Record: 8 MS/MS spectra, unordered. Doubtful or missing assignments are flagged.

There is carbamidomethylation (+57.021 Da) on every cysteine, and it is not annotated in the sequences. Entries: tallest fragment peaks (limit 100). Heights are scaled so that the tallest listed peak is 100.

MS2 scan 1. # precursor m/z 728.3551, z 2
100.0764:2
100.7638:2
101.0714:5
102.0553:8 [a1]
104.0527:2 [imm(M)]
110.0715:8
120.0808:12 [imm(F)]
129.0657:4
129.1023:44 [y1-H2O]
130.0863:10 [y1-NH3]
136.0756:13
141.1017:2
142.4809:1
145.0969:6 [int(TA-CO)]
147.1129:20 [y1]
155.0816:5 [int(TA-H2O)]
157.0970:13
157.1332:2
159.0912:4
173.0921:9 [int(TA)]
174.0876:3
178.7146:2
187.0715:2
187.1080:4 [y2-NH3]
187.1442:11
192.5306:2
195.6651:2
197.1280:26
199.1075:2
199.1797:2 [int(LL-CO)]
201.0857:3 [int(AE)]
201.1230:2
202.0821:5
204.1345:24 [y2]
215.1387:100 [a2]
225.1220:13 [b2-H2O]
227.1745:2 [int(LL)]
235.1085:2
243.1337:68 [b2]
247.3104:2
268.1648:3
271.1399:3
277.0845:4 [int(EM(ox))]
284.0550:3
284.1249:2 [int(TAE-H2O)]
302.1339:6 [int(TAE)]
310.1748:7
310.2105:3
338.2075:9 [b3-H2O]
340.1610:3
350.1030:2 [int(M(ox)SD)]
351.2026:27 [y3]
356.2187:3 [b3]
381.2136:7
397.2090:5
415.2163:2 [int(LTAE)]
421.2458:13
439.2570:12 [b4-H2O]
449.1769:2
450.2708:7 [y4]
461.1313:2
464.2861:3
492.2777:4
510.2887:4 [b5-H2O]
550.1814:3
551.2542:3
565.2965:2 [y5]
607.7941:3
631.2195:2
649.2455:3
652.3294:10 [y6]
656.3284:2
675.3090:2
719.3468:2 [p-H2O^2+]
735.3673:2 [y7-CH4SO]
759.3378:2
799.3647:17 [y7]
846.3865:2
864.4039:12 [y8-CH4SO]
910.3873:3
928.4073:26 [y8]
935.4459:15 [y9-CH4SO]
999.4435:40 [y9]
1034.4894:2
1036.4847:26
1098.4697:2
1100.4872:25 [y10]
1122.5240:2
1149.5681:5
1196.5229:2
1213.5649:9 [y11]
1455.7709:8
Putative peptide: ELLTAEM(ox)SDVFGK (99%)

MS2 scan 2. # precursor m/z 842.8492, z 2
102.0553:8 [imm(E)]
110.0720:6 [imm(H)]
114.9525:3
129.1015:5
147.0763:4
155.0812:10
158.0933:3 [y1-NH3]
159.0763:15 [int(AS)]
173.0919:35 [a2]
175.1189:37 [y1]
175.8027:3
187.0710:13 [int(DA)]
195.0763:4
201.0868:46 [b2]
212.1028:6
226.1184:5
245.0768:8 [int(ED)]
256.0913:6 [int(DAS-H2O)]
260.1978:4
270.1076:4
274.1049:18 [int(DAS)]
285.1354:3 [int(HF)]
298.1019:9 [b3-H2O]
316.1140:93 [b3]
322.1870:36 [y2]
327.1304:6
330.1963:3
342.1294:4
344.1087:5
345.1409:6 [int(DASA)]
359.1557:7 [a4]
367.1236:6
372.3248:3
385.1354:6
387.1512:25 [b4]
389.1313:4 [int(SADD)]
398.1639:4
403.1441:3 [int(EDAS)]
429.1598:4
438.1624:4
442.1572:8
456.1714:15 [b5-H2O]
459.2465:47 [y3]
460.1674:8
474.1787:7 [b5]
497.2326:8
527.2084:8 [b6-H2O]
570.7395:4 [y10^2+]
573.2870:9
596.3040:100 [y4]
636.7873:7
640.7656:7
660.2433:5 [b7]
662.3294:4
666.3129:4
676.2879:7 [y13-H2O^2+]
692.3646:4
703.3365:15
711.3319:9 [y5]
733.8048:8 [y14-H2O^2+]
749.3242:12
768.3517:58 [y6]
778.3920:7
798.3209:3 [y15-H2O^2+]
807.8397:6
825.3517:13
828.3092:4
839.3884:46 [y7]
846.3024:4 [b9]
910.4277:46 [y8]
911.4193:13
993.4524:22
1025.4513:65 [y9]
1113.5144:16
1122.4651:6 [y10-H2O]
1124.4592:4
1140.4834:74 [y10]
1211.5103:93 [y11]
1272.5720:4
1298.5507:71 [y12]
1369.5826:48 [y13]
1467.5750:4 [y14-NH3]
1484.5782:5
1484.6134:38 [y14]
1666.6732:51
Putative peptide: AEDASADDAAGDHHFR (99%)

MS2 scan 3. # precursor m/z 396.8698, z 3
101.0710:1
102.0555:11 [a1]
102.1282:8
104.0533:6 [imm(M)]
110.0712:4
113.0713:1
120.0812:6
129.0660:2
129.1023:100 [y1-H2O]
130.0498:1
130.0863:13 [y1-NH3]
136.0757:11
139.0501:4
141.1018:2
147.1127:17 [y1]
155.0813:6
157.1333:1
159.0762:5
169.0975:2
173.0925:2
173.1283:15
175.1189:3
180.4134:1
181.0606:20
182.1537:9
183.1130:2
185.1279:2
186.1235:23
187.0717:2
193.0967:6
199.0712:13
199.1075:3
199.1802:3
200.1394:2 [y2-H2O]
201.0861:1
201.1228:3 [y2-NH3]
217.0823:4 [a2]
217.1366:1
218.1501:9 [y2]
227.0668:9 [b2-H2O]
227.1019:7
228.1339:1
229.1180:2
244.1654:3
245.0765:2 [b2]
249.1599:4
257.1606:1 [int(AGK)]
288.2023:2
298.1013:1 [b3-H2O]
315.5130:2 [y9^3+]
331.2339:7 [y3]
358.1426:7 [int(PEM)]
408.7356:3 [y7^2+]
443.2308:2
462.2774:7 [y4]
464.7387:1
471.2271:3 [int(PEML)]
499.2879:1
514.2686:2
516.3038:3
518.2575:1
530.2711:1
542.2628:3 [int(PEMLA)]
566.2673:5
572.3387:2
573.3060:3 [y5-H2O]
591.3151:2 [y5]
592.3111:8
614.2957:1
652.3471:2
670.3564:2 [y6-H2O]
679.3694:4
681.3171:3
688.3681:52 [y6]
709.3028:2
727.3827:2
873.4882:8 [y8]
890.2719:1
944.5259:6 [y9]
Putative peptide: EDAGKPEMLAK (99%)

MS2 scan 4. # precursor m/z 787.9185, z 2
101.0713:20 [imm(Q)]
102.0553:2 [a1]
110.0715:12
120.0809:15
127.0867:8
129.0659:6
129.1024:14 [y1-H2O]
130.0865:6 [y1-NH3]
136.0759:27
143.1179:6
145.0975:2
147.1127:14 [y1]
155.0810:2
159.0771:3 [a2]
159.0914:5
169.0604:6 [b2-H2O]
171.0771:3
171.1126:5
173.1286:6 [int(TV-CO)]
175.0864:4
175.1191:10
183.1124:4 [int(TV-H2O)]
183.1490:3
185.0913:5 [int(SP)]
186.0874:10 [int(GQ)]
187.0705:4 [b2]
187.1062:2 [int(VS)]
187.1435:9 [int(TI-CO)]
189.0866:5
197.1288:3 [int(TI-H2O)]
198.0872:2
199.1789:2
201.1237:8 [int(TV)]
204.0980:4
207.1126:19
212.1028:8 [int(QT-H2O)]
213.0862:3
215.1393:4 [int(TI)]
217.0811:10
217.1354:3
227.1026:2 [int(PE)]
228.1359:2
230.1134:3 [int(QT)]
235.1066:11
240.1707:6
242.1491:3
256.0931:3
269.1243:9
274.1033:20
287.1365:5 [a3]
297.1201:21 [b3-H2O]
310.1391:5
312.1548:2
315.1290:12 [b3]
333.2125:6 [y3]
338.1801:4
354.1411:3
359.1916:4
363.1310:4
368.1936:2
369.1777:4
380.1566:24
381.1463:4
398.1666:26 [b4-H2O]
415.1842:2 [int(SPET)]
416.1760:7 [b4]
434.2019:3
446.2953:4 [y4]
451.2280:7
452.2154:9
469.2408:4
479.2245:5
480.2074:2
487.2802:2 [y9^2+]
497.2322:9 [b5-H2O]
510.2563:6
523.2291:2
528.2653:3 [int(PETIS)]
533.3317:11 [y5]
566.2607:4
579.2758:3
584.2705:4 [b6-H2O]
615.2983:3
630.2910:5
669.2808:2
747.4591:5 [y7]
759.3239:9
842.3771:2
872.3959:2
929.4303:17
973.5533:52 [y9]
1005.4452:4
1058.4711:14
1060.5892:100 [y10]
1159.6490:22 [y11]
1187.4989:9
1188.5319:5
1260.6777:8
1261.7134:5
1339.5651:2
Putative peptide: EGQTVSPETISLSVK (99%)

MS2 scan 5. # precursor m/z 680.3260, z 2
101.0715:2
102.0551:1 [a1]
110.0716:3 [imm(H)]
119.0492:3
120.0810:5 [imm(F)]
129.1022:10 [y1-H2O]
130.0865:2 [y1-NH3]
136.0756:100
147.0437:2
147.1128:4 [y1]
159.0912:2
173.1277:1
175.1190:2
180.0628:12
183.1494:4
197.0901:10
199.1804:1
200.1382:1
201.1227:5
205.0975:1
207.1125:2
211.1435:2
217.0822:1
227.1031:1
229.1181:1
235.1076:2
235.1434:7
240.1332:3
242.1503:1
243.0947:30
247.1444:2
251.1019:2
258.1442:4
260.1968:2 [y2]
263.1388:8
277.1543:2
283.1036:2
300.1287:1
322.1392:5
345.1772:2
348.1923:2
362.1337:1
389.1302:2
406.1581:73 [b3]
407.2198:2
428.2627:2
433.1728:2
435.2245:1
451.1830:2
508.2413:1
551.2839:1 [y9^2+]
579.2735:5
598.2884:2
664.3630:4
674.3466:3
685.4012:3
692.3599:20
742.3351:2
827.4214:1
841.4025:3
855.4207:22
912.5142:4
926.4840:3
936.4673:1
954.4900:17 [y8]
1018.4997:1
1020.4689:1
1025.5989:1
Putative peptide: EEFAHDHPHIK (80%) or something unlisted (20%)

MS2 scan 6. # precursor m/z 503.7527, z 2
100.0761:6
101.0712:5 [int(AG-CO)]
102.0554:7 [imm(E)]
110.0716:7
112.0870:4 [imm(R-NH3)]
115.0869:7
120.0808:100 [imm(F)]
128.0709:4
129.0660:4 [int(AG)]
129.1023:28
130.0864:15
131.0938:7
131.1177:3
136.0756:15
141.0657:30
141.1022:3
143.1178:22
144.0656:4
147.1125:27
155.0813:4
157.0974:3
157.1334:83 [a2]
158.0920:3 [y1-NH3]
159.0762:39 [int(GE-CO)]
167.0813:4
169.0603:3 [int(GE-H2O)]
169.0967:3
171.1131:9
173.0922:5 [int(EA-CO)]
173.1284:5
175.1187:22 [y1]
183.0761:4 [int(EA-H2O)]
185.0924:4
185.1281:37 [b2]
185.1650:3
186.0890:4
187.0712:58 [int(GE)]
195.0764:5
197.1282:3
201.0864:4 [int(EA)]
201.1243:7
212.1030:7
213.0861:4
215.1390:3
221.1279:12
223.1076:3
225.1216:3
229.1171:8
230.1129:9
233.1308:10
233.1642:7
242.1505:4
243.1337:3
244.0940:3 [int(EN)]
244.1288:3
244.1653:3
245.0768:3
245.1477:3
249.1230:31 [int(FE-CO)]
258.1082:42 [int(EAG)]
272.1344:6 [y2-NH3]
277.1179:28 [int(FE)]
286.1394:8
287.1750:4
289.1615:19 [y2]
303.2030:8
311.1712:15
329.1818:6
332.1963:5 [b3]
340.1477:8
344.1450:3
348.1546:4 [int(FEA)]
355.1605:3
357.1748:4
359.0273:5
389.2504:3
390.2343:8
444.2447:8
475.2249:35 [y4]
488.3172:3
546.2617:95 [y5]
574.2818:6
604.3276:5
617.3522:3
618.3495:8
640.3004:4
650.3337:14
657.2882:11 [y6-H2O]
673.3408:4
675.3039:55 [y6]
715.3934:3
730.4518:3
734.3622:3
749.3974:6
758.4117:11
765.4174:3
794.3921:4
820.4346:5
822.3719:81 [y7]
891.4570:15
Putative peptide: ALFEAGENR (99%)

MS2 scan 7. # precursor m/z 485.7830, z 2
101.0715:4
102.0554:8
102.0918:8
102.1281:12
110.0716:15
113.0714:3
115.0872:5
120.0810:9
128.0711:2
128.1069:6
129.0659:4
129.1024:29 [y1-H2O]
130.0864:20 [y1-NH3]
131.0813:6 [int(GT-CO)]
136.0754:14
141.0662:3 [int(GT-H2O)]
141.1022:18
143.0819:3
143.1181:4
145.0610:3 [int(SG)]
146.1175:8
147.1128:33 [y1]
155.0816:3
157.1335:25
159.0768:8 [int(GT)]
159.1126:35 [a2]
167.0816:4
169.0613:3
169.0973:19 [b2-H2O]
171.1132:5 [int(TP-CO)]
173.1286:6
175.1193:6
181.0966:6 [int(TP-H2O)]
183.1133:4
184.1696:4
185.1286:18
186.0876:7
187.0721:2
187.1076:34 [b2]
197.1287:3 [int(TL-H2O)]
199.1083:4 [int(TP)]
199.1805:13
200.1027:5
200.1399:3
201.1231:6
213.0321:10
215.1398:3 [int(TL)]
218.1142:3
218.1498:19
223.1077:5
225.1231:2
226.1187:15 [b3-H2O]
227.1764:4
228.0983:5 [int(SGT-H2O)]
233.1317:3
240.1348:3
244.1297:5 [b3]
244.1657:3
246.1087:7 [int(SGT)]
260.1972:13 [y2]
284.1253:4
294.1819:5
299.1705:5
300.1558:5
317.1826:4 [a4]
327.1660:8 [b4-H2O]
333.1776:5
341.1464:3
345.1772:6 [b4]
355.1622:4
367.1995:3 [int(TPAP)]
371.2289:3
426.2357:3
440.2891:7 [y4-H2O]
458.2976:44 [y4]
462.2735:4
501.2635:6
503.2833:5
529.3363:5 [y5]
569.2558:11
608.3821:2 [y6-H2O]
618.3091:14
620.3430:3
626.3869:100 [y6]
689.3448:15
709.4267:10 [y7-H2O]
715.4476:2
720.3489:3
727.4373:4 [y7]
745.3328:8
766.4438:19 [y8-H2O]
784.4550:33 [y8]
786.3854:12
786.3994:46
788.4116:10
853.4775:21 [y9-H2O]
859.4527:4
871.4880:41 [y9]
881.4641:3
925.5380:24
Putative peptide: VSGTPAPTLK (99%)

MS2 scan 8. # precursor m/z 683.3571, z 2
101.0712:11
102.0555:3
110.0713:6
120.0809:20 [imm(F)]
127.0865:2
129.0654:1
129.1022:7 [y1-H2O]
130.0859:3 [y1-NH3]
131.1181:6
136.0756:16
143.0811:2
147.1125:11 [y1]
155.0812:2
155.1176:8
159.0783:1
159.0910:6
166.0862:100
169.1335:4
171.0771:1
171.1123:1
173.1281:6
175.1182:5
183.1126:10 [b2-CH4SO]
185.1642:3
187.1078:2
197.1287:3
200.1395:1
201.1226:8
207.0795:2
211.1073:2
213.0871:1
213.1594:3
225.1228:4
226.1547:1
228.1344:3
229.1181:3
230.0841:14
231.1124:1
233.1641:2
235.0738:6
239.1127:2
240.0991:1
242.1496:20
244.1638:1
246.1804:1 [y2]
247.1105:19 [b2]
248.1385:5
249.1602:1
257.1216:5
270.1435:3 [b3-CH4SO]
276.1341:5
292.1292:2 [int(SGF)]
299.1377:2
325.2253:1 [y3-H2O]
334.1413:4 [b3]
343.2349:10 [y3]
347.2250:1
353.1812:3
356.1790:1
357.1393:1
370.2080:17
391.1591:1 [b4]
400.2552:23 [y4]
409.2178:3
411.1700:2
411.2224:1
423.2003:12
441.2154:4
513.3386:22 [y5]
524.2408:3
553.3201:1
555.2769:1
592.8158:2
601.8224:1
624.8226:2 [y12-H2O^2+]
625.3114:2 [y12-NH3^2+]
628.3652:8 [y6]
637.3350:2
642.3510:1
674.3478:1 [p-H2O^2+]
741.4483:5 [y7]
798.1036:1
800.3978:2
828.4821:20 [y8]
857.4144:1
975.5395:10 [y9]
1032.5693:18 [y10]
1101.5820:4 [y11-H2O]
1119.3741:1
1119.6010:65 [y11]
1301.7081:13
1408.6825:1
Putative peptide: VM(ox)SGFSLDLGPVK (99%)

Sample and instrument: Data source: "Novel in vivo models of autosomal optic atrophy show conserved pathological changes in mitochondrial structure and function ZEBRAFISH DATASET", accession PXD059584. Sample organism: Danio rerio. enzyme=trypsin. Recorded on Q Exactive. Fragment m/z values are singly charged equivalents where a charge could be assigned, and as recorded otherwise.